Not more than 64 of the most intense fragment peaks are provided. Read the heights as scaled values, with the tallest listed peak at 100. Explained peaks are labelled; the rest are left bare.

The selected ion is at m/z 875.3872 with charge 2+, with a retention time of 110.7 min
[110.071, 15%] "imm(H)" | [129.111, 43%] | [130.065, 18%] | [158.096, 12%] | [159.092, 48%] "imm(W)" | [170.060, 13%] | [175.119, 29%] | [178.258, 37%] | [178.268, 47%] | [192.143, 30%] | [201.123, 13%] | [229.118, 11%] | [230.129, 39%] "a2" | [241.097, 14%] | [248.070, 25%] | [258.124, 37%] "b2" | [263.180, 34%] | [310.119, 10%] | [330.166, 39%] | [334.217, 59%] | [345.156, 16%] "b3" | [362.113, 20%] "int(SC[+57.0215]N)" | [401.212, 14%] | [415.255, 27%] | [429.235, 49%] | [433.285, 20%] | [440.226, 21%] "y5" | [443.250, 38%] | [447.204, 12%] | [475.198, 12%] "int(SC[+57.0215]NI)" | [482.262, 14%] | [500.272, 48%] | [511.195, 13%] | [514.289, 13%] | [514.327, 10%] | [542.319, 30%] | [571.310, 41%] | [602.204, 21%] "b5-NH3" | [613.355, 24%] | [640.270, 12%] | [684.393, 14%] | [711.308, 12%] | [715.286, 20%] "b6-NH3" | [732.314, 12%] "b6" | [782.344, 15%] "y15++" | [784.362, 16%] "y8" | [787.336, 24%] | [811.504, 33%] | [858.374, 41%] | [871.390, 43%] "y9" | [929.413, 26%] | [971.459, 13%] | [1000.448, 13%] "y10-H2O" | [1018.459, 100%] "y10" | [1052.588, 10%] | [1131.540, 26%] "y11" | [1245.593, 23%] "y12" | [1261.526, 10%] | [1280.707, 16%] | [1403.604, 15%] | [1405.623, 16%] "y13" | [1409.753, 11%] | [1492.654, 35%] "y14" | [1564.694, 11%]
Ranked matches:
1. WASC[+57.0215]NIFSTQDHAAAA, 99%
Mods: carbamidomethylation on C4
Error: +1.2 ppm
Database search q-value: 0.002
Protein match: Adenosylhomocysteinase (ahcY, Q2KE72)
Residues: 76-91
Neutral mass: 1748.760 Da

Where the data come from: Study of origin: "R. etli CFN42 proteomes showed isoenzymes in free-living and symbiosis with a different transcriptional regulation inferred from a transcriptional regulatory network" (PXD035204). The sample originates from Rhizobium etli CFN 42. Comparative proteomics of Rhizobium etli CFN42 grown free-living for 6 h in ammonium-succinate minimal medium versus bacteroids isolated from Phaseolus vulgaris nodules at 18 days post-inoculation. Protein profiles were used to identify condition-specific isoenzymes and to infer transcriptional regulatory networks for each state. The sample: strain: CFN42; material: free-living cells; setting: free-living culture; time: 6 h growth; medium: minimal medium with ammonium chloride and succinate. The digesting enzyme was trypsin. Instrument = LTQ; fragmentation = HCD.